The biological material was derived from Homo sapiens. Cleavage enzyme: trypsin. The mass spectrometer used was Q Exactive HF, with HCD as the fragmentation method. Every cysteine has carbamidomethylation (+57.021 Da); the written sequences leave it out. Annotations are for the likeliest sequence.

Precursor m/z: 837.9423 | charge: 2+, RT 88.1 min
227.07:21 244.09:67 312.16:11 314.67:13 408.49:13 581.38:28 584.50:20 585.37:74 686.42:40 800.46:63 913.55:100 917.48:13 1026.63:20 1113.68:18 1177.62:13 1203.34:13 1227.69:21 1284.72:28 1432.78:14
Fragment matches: 585.37 -> y4+; 686.42 -> y5+ +T; 800.46 -> y6+ +N; 913.55 -> y7+ +I; 1026.63 -> y8+ +I; 1113.68 -> y9+ +S; 1227.69 -> y10+ +N; 1284.72 -> y11+ +G; 244.09 -> b2+ +DQ; 227.07 -> b2-NH3+
Ranking: {"DQFGNSIINTPLK(lac)R": 0.90}
Mods: lactylation on K13
Formula: C73H119N21O24
Matched intensity: 76%
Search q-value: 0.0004
Organism: Homo sapiens
Neutral mass: 1673.870 Da